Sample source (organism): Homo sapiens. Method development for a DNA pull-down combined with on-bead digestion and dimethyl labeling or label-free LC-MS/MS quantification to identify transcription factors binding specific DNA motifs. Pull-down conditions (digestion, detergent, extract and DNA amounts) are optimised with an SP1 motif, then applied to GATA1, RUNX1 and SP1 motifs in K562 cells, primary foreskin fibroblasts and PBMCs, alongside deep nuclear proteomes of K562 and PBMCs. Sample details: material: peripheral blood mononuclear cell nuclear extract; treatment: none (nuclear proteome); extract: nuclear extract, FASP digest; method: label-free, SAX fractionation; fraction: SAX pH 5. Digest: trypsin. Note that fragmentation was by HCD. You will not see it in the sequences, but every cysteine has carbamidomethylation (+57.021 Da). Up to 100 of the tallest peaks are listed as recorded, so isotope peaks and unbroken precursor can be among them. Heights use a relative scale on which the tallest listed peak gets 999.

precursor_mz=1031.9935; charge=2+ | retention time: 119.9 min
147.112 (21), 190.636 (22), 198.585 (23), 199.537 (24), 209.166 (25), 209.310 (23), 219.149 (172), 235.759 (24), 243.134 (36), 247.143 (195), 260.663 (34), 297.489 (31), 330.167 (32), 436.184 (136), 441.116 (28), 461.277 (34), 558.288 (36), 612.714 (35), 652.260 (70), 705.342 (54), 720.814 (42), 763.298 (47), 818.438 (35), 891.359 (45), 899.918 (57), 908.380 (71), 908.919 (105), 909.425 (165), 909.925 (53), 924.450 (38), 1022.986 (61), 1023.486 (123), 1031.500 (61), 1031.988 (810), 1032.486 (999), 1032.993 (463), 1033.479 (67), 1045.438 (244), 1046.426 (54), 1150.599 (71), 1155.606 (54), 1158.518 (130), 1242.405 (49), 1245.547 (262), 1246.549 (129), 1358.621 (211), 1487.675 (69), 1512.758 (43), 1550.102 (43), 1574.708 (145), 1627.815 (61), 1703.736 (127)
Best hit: FVLESELSLHQQTDCEK
How sure: secure, 99%
Calculated mass: 2061.9677 Da
Explained intensity: 87%
Cleavages seen: 13 of 16
Peak assignments: y1 at 147.112 | y3 at 436.184 | y5 at 652.260 | y7 at 908.380 | y8 at 1045.438 | y9 at 1158.518 | y10 at 1245.547 | y11 at 1358.621 | y12 at 1487.675 | y13 at 1574.708 | y14 at 1703.736 | y15++ at 908.919 | b2 at 247.143 | b6 at 705.342 | b7 at 818.438 | b10 at 1155.606 | b13 at 1512.758 | y6-NH3 at 763.298 | y7-NH3 at 891.359 | y15-H2O++ at 899.918 | b5-H2O at 558.288 | a2 at 219.149 | precursor-H2O++ at 1022.986 | precursor-NH3++ at 1023.486 | precursor++ at 1031.988 | int LE at 243.134 | int LES at 330.167 | y15++ isotope at 909.425 | y15++ 2nd isotope at 909.925 | precursor++ isotope at 1032.486 | precursor++ 2nd isotope at 1032.993 | y10 isotope at 1246.549